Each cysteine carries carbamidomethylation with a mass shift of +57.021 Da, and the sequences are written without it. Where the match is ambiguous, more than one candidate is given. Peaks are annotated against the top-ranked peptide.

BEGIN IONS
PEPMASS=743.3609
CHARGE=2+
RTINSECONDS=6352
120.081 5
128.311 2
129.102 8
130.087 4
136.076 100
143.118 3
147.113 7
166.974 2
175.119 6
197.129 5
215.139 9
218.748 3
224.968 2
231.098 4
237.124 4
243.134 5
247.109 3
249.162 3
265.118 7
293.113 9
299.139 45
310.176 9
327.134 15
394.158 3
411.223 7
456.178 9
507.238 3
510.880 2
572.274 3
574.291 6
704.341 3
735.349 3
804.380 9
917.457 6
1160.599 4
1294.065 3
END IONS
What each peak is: 147.11 is y1; 310.18 is y2; 411.22 is y3; 574.29 is y4; 804.38 is y6; 917.46 is y7; 327.13 is b2; 456.18 is b3; 129.10 is y1-H2O; 130.09 is y1-NH3; 299.14 is a2; 197.13 is internal-LT-H2O; 215.14 is internal-LT; 231.10 is internal-TE; 237.12 is internal-YT-CO; 243.13 is internal-EI; 247.11 is internal-YT-H2O; 265.12 is internal-YT; 293.11 is internal-YE; 136.08 is imm(Y)
Sequence: YYEILTEYTYK
Est. probability: 0.99
Mods: none
Molecular formula: C72H100N12O22
Mass error: -0.2 ppm
Share of listed intensity explained: 84%
Bonds covered: 8 of 10
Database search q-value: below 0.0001
Organism: Proteus mirabilis
Measured neutral mass: 1484.707 Da
Residues whose order the peaks leave open: T6-E7

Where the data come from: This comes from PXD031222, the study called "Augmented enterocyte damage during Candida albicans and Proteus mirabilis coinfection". Organisms in this study: Candida albicans and Proteus mirabilis HI4320. Sample conditions: strain: HI4320; medium: KBM cell culture medium; treatment: none (unconditioned medium); time: 5 h. Proteins were subjected to digestion with trypsin. Source instrument: Q Exactive HF.